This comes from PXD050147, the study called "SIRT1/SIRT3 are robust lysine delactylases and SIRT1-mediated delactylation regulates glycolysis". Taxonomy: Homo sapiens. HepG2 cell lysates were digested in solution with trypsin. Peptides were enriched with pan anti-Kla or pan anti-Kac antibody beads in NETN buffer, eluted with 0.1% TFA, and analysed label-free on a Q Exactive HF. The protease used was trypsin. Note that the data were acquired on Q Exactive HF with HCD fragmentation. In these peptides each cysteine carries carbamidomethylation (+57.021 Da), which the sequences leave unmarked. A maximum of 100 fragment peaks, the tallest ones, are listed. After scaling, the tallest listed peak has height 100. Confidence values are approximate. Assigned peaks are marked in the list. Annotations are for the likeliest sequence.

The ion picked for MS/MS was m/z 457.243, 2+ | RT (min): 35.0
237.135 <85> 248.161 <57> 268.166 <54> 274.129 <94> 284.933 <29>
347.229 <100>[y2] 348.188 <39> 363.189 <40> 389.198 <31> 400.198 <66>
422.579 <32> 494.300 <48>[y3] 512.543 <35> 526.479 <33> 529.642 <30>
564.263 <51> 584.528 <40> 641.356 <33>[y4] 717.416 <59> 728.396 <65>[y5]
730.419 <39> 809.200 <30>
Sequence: NASFFK(+72.02)K
Confidence: 80%
Not ruled out: NASFFKK(+72.02) (10%)
Protein: Bromodomain and WD repeat-containing protein 1 (BRWD1, Q9NSI6); Location: 1809-1815; Protein's organism: Homo sapiens; Neutral mass: 912.471 Da